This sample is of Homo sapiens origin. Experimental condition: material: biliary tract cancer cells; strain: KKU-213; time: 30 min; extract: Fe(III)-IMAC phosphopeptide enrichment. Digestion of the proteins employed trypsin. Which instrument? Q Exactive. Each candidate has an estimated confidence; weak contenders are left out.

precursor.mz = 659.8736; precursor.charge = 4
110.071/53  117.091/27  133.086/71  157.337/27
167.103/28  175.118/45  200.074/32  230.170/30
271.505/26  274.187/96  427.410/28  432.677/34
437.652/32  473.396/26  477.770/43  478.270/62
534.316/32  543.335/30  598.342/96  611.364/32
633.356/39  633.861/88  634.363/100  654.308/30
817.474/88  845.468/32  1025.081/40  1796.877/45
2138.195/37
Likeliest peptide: [+229.1629]-FGAQLAHIQALISGIEAQLGDVR
Certainty: 90%
Other contenders: none in contention
Error: +0.2 ppm
Matched intensity: 52%
Backbone bonds with an ion: 8 of 22
Source protein: Keratin, type I cytoskeletal 19 (KRT19, P08727)
Neutral mass: 2635.465 Da
Order not fixed by the main ion series: F1-Q4, L5-A6, L11-D21
Explained peaks:
110.071/53 [H immonium]  117.091/27 [none]  133.086/71 [none]  157.337/27 [none]
167.103/28 [none]  175.118/45 [y_1]  200.074/32 [none]  230.170/30 [tag ion]
271.505/26 [none]  274.187/96 [y_2]  427.410/28 [none]  432.677/34 [none]
437.652/32 [none]  473.396/26 [none]  477.770/43 [b_7^2+]  478.270/62 [none]
534.316/32 [b_8^2+]  543.335/30 [none]  598.342/96 [b_9^2+]  611.364/32 [none]
633.356/39 [b_4]  633.861/88 [b_10^2+]  634.363/100 [b_10^2+ isotope]  654.308/30 [none]
817.474/88 [b_6]  845.468/32 [none]  1025.081/40 [none]  1796.877/45 [none]
2138.195/37 [none]